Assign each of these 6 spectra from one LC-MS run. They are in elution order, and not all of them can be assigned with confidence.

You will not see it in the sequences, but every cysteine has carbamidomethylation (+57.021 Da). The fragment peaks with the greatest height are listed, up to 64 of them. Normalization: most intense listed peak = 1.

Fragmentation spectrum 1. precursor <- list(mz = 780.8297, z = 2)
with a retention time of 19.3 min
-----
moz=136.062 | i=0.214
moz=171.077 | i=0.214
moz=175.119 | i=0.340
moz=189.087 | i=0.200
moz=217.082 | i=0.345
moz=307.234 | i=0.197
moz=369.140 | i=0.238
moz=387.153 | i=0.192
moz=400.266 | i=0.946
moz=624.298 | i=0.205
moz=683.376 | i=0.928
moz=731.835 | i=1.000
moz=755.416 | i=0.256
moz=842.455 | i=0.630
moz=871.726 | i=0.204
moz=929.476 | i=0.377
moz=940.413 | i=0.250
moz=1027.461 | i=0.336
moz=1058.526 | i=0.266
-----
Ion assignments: 175.119 (y1); 400.266 (y3); 940.413 (y8); 1027.461 (y9); 217.082 (b2); 755.416 (y7-H3PO4); 842.455 (y8-H3PO4); 929.476 (y9-H3PO4); 1058.526 (y10-H3PO4); 387.153 (b4-H2O); 189.087 (a2); 731.835 (parent-H3PO4²⁺)
Match: TDSTESSGTQS[Phospho]PKR (fairly high, 90%); or TDSTESSGT[Phospho]QSPKR (very low, 5%)
Chemical formula: C57H98N19O30P; Intensity explained: 70%

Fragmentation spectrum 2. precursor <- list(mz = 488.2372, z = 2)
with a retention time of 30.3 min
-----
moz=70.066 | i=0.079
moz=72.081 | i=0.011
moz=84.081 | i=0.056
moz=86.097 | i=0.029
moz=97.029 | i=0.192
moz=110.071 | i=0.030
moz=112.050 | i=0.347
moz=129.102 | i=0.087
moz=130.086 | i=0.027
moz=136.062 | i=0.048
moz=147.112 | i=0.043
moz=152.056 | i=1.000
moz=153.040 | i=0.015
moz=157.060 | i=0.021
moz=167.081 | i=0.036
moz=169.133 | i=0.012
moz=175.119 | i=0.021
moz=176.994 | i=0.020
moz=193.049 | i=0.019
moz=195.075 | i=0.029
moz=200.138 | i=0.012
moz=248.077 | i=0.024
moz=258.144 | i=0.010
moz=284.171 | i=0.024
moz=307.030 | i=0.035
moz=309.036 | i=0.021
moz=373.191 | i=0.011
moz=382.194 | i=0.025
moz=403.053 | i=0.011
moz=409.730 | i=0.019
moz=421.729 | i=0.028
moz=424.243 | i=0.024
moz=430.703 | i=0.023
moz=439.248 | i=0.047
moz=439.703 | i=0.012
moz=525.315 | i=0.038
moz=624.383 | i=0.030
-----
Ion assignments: 147.112 (y1); 284.171 (y2); 525.315 (y4); 624.383 (y5); 129.102 (y1-H2O); 130.086 (y1-NH3); 157.060 (b2-H3PO4); 439.248 (parent-H3PO4²⁺); 70.066 (imm(P)); 72.081 (imm(V)); 84.081 (imm(K-NH3)); 86.097 (imm(L/I)); 110.071 (imm(H))
Match: SS[Phospho]PVLQHK (low, 55%); or S[Phospho]SPVLQHK (low, 45%)

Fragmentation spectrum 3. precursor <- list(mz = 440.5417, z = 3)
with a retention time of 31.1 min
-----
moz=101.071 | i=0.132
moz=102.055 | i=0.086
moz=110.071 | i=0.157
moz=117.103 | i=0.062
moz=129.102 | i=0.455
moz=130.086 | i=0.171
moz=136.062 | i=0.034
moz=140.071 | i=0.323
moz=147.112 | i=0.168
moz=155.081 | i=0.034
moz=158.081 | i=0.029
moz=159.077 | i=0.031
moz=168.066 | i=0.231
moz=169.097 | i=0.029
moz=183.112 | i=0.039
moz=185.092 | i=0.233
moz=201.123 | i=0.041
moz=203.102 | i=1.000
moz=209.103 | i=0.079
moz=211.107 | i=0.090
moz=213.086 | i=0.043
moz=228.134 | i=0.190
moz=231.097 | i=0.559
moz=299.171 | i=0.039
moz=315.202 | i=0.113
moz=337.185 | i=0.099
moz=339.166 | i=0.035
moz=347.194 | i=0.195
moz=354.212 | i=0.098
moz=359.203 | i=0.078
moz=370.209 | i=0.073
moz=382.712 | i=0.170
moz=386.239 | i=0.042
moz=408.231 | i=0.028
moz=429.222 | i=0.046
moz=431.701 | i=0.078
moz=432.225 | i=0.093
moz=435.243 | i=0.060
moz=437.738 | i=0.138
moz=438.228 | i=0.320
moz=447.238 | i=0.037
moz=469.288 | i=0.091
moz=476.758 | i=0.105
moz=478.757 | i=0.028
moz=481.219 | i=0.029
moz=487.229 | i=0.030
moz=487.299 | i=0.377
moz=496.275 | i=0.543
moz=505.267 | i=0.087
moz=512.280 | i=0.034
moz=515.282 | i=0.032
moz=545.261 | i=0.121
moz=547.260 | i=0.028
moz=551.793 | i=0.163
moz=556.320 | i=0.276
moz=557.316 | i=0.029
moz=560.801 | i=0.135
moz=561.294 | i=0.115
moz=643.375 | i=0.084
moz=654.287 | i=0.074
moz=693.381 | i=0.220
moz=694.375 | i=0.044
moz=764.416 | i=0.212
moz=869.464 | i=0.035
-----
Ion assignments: 147.112 (y1); 487.299 (y4); 654.287 (y5); 431.701 (y7²⁺); 545.261 (y9²⁺); 231.097 (b2); 129.102 (y1-H2O); 130.086 (y1-NH3); 469.288 (y4-H2O); 556.320 (y5-H3PO4); 693.381 (y6-H3PO4); 347.194 (y6-H3PO4²⁺); 764.416 (y7-H3PO4); 382.712 (y7-H3PO4²⁺); 496.275 (y9-H3PO4²⁺); 560.801 (y10-H3PO4²⁺); 213.086 (b2-H2O); 203.102 (a2); 185.092 (internal PS); 209.103 (internal AH); 228.134 (internal VQ); 299.171 (internal VQA); 101.071 (imm(Q)); 102.055 (imm(E)); 110.071 (imm(H))
Match: TEVQAHS[Phospho]PSRK (high, 99%)
Chemical formula: C51H87N18O21P; Intensity explained: 66%

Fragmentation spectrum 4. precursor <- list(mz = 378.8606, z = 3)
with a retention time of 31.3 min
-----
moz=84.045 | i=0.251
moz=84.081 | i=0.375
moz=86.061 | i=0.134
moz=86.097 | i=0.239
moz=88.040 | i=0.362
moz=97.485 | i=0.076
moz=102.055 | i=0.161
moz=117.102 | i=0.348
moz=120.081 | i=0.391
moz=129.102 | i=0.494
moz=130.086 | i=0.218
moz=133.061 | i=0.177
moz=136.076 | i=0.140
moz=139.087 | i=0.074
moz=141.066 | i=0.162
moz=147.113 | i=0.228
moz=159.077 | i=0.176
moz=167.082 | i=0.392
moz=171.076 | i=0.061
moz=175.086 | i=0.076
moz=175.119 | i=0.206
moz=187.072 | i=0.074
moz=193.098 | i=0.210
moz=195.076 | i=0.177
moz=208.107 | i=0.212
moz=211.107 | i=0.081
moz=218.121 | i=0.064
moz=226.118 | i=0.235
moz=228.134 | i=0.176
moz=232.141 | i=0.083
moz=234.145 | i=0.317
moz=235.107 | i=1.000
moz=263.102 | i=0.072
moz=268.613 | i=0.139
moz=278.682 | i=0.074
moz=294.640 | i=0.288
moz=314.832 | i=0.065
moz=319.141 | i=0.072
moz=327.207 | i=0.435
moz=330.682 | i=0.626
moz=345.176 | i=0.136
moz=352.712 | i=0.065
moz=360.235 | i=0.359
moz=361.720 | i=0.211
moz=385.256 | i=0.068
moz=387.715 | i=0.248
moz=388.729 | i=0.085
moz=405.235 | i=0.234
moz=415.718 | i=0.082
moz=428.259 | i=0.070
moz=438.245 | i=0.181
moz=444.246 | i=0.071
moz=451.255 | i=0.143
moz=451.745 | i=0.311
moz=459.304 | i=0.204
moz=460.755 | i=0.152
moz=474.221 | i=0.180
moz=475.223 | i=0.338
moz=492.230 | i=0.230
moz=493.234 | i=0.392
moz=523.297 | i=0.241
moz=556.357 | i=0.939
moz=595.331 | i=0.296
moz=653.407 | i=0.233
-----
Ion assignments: 147.113 (y1); 360.235 (y3); 459.304 (y4); 556.357 (y5); 278.682 (y5²⁺); 653.407 (y6); 327.207 (y6²⁺); 228.134 (b2); 129.102 (y1-H2O); 130.086 (y1-NH3); 361.720 (y7-H3PO4²⁺); 405.235 (y8-H3PO4²⁺); 211.107 (b2-NH3); 84.045 (imm(Q-NH3)); 84.081 (imm(K-NH3))
Match: VQSS[Phospho]PPVGRK (fairly high, 95%)
Chemical formula: C45H80N15O17P; Intensity explained: 31%

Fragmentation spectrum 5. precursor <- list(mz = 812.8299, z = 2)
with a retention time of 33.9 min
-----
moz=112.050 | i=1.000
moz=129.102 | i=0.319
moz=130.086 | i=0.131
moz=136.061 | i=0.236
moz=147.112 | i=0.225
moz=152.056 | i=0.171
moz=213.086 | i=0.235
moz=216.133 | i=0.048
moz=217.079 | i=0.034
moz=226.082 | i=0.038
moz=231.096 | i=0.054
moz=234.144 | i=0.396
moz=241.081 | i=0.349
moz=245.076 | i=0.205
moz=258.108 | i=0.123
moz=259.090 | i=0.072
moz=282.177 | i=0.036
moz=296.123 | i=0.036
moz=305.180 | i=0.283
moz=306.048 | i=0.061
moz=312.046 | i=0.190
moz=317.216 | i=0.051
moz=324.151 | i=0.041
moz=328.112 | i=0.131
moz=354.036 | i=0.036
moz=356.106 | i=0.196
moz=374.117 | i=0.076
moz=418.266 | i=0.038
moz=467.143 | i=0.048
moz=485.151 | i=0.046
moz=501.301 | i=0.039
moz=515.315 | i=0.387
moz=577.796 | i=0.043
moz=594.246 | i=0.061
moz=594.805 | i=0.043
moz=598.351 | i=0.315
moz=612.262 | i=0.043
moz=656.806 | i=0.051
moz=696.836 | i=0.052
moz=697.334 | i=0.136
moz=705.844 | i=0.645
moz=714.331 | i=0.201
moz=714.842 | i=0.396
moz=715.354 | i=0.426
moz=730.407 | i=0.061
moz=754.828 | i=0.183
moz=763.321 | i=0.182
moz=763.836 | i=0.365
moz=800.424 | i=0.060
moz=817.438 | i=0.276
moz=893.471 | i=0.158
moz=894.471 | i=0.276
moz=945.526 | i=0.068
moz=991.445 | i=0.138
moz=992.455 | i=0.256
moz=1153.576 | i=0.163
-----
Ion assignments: 147.112 (y1); 234.144 (y2); 305.180 (y3); 418.266 (y4); 515.315 (y5); 730.407 (y7); 817.438 (y8); 945.526 (y9); 259.090 (b2); 129.102 (y1-H2O); 130.086 (y1-NH3); 216.133 (y2-H2O); 800.424 (y8-NH3); 241.081 (b2-H2O); 328.112 (b3-H3PO4); 231.096 (a2); 763.836 (parent-H3PO4²⁺)
Match: [Acetyl]-SES[Phospho]SS[Phospho]KSSQPLASK (very low, 30%); or [Acetyl]-SES[Phospho]S[Phospho]SKSSQPLASK (very low, 30%); or [Acetyl]-S[Phospho]ESSS[Phospho]KSSQPLASK (very low, 15%); or [Acetyl]-S[Phospho]ESS[Phospho]SKSSQPLASK (very low, 15%)

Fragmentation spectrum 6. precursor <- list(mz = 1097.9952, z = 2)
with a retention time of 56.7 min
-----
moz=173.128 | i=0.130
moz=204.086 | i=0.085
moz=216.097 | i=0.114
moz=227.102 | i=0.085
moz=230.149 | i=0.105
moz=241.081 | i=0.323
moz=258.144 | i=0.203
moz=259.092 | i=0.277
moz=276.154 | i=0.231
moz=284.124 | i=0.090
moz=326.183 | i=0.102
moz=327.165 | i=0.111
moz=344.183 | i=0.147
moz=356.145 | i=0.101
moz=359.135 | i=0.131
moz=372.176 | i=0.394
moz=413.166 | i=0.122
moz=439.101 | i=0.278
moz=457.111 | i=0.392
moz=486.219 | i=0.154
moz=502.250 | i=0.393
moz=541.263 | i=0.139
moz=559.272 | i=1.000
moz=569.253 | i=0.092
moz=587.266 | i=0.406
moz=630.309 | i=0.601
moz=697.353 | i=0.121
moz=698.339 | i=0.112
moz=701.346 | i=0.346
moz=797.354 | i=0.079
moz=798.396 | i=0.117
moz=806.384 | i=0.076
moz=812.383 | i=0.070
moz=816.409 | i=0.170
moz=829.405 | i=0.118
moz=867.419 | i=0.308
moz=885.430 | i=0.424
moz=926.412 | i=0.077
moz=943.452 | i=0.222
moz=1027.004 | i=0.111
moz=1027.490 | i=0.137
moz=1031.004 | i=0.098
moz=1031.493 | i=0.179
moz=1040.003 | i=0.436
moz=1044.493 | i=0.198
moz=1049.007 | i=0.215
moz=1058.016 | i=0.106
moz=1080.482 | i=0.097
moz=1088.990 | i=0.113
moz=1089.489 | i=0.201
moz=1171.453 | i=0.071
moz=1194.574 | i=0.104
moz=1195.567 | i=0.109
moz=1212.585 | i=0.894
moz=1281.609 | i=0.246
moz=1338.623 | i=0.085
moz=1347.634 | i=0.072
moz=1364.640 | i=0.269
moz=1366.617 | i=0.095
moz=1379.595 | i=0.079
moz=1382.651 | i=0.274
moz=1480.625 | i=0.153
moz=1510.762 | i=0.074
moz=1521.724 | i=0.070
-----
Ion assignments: 276.154 (y2); 502.250 (y4); 559.272 (y5); 630.309 (y6); 701.346 (y7); 829.405 (y8); 943.452 (y9); 1044.493 (y10); 1212.585 (y12); 1379.595 (y13); 1480.625 (y14); 259.092 (b2); 372.176 (b3); 486.219 (b4); 587.266 (b5); 816.409 (b7); 258.144 (y2-H2O); 541.263 (y5-H2O); 812.383 (y8-NH3); 926.412 (y9-NH3); 1194.574 (y12-H2O); 1195.567 (y12-NH3); 1281.609 (y13-H3PO4); 1382.651 (y14-H3PO4); 1510.762 (y15-H3PO4); 241.081 (b2-H2O); 569.253 (b5-H2O); 697.353 (b6-H2O); 698.339 (b6-NH3); 798.396 (b7-H2O); 885.430 (b8-H3PO4); 344.183 (a3); 1049.007 (parent-H3PO4²⁺); 1088.990 (parent-H2O²⁺); 1089.489 (parent-NH3²⁺); 216.097 (internal NT); 227.102 (internal PE); 230.149 (internal TK); 284.124 (internal GPE); 356.145 (internal PEE); 413.166 (internal GPEE)
Match: [Acetyl]-SELNTKTS[Phospho]PATNQAAGPEEK (high, 99%)
Chemical formula: C87H144N25O39P; Intensity explained: 73%

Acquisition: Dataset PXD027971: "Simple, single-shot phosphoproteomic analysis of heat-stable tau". Species listed for the study: Macaca mulatta and Rattus norvegicus. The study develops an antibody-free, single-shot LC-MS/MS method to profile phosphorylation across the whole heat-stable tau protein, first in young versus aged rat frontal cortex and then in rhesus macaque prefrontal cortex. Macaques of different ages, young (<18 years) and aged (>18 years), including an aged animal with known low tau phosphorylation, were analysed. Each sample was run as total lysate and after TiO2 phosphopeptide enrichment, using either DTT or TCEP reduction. Conditions of this sample: material: dorsolateral prefrontal cortex; time: 15.5 years of age; age group: young; extract: heat-stable fraction, TiO2 phosphopeptide enrichment. Protein cleavage by trypsin. MS/MS acquired on Q Exactive.